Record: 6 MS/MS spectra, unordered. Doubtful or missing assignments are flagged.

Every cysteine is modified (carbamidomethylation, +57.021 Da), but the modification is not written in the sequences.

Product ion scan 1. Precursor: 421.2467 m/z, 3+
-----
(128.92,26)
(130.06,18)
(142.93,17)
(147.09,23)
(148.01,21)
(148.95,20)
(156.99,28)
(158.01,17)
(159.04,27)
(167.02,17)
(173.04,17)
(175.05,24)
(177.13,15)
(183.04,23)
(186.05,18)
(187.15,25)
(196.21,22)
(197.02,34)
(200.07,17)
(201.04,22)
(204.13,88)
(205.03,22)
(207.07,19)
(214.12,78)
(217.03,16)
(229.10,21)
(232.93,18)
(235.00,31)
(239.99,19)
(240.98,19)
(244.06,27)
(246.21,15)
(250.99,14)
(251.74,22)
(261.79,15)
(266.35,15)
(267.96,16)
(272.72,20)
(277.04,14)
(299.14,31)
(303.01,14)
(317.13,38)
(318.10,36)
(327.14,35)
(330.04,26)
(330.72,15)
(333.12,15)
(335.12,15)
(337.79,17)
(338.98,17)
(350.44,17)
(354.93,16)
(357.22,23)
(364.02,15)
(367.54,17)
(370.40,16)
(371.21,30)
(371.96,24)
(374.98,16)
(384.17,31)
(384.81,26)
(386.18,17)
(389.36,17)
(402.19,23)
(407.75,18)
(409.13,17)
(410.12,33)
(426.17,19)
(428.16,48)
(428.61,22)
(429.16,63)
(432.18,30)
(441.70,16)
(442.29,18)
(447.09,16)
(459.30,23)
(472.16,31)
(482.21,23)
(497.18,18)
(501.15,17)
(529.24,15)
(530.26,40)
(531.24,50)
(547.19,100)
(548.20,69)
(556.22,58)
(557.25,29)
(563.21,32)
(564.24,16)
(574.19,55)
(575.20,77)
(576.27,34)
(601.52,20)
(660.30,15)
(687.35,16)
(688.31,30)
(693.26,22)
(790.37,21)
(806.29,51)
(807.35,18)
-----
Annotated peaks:
m/z 147.09: y1+
m/z 186.05: a2+ or y2-H2O+
m/z 204.13: y2+
m/z 214.12: b2+
m/z 299.14: a3+ or y3-H2O+
m/z 317.13: y3+
m/z 327.14: b3+
m/z 428.16: b4+
m/z 530.26: b9++
m/z 574.19: y5+
m/z 575.20: b5+
m/z 576.27: b5+ iso1
m/z 687.35: y6+
m/z 688.31: b6+
Best candidate: GRITFLEQIGK
Match probability: 0.95
Error: -0.6 ppm | Explained intensity: 23%

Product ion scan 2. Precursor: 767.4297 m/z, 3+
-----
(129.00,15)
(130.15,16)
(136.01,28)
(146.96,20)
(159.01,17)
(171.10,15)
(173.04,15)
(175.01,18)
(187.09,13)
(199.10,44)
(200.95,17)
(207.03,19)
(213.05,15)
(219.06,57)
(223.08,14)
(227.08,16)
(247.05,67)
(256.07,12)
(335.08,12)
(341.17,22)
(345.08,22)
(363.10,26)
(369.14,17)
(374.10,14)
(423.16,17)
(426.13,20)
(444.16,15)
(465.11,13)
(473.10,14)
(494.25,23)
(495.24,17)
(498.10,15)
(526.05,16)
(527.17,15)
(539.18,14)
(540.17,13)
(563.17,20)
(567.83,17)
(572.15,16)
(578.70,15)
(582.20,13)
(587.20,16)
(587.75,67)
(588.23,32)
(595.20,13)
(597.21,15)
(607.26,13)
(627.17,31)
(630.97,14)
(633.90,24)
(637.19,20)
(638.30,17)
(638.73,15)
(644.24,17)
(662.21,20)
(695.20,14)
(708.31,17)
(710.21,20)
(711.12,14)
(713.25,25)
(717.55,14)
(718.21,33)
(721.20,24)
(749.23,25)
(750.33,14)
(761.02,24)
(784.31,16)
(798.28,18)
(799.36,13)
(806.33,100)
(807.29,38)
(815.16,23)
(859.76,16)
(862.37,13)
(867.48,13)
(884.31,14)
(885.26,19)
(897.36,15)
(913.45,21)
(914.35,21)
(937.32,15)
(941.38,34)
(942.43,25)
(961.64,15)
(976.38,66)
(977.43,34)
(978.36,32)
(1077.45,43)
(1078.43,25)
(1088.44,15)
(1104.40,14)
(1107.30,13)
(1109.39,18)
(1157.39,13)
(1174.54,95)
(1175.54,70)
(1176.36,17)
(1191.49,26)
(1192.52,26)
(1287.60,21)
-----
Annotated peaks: no ion series assigned
Best candidate: unidentified

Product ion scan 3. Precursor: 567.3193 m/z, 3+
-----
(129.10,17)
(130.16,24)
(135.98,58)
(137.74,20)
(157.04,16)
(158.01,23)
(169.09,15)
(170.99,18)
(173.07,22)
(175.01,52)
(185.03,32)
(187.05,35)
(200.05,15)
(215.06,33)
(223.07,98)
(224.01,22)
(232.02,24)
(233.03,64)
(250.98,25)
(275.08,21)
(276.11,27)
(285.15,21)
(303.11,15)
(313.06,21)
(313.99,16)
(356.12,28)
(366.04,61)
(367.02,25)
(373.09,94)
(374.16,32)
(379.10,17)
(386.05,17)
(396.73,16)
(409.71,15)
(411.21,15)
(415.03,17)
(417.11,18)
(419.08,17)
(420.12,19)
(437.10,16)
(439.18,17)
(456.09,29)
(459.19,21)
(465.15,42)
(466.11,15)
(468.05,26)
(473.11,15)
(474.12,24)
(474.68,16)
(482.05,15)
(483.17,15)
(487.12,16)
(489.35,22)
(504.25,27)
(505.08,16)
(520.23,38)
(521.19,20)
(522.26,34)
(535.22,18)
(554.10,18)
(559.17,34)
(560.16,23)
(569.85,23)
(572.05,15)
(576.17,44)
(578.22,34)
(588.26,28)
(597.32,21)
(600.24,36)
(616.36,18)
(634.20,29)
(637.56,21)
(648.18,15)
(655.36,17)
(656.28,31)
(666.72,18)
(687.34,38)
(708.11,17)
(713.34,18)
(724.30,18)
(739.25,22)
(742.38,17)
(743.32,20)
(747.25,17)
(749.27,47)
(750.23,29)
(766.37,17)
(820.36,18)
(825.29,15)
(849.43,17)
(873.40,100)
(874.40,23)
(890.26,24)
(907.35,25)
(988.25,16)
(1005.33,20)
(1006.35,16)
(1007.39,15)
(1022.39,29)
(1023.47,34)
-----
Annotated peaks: no ion series assigned
Best candidate: unidentified

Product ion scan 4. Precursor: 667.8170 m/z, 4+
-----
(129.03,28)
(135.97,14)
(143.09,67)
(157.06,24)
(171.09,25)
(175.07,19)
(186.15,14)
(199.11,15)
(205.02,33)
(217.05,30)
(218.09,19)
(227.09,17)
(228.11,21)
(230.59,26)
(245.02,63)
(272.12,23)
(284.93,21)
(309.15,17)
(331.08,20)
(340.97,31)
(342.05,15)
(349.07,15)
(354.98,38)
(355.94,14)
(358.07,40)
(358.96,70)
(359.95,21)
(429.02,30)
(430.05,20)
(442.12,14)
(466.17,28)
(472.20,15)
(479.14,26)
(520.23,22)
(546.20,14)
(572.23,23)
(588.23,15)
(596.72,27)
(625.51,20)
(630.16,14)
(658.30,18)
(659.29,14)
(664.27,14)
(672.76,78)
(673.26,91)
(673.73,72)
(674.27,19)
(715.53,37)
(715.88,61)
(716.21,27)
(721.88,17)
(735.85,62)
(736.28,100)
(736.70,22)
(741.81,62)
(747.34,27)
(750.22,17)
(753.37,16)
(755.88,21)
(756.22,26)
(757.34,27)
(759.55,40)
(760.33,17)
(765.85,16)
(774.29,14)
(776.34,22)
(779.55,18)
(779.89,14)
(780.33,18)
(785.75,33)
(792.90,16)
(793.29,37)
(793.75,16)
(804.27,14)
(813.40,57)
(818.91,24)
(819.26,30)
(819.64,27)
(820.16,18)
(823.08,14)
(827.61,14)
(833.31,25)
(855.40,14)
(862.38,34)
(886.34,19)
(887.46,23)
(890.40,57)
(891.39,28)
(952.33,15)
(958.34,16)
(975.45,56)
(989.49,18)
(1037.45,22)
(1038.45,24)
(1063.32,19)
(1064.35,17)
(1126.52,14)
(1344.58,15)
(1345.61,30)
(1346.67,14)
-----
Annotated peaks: no ion series assigned
Best candidate: not identified

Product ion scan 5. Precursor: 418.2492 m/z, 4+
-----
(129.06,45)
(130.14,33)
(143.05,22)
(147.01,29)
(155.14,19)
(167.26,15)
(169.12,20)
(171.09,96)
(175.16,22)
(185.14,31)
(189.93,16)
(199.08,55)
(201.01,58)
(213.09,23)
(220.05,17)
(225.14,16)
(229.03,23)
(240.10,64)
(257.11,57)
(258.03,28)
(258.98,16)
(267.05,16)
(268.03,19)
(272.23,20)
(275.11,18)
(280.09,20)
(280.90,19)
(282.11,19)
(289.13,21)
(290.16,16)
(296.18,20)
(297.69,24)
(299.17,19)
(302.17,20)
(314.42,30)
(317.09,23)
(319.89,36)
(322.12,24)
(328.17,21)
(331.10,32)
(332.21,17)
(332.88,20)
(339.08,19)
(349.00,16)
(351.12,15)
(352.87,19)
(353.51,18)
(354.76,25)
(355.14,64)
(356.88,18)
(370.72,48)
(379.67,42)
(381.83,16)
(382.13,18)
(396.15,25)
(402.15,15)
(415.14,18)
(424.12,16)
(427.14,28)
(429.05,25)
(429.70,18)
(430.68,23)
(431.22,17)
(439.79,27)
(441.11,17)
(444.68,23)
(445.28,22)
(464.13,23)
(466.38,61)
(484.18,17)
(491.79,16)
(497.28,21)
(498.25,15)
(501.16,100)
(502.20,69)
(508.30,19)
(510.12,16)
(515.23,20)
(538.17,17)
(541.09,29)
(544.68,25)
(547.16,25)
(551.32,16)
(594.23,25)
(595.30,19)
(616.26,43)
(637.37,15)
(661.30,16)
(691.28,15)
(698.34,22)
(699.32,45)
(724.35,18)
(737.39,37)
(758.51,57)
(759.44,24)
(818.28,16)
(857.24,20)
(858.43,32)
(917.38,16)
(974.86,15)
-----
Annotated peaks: no ion series assigned
Best candidate: no reliable match

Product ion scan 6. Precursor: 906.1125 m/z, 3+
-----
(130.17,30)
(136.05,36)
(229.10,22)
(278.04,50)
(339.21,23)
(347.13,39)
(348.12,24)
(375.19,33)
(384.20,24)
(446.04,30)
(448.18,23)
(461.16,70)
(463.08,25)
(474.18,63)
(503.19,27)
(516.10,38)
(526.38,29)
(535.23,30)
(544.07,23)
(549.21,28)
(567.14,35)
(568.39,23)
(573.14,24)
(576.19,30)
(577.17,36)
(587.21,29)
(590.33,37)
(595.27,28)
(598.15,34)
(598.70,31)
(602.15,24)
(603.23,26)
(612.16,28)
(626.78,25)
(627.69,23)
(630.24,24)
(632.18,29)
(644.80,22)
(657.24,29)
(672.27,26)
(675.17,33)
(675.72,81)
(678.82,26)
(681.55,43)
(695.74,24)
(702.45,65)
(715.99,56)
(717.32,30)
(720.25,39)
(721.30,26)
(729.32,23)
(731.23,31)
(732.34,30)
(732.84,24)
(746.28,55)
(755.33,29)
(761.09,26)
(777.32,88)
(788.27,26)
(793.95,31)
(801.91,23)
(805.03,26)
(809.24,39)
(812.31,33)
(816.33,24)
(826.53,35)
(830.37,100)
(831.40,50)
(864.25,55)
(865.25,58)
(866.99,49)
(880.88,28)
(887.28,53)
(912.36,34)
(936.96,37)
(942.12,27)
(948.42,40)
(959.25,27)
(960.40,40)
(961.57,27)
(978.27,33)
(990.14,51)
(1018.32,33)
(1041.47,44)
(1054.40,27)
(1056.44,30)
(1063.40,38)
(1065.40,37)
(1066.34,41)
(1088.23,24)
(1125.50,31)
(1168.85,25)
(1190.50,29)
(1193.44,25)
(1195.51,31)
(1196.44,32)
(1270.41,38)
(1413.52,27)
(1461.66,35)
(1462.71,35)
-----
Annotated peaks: no ion series assigned
Best candidate: unassigned

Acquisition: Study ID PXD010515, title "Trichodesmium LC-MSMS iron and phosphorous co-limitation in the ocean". Source species: Trichodesmium erythraeum IMS101. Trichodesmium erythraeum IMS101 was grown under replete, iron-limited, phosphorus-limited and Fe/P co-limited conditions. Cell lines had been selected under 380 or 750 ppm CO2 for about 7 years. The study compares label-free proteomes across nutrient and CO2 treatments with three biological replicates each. Proteins extracted, embedded in polyacrylamide tube gel, reduced, alkylated, trypsin digested, peptides extracted; label-free LC-MS/MS on Orbitrap Fusion. Conditions of this sample: strain: IMS101. For digestion, trypsin was used. Analysis was carried out on Orbitrap Fusion. Fragment tolerance: 0.5 m/z.